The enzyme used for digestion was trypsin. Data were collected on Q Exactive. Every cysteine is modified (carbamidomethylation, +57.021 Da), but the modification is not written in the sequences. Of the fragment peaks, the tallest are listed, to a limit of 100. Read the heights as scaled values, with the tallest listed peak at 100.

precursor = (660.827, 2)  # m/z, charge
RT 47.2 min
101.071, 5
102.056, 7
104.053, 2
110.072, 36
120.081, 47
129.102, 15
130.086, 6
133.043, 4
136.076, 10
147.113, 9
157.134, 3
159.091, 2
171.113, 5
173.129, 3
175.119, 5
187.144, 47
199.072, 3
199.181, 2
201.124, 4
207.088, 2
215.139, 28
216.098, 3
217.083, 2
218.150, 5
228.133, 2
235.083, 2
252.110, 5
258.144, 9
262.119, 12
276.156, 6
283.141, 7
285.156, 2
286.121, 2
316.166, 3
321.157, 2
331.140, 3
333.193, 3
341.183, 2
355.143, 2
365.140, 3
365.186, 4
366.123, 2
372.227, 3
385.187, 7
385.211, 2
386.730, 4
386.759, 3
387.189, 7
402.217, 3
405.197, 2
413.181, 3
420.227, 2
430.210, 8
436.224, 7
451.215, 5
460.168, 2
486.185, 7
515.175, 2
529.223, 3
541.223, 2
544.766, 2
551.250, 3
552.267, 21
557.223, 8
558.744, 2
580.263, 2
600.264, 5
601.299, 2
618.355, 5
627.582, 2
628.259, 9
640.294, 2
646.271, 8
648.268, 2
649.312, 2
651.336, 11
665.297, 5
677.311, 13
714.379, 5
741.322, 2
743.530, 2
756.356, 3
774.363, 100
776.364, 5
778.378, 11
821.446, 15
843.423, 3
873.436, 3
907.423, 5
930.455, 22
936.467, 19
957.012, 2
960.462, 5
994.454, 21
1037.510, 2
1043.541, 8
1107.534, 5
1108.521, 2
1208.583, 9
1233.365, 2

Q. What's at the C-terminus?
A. Lysine, written K.

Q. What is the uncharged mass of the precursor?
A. Applying (m/z − 1.00728) × 2 yields 1319.639 Da.

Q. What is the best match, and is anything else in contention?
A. GGFVSVPPCMAAK
Probability: 99%

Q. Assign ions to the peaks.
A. 774.363 y7; 120.081 immonium F; 129.102 y1-H2O; 677.311 y6; 262.119 b3; 147.113 y1; 628.259 internal-PPCMAA; 430.210 b5-H2O; 557.223 internal-PPCMA; 486.185 internal-PPCM; 130.086 y1-NH3; 960.462 y9; 218.150 y2; 201.124 y2-NH3; 133.043 immonium C(cam); 873.436 y8; 402.217 y4-H2O; 420.227 y4; 355.143 internal-PPC; 460.168 internal-PCMA; 580.263 y5; 104.053 immonium M

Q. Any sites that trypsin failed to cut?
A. Missed cleavages: none.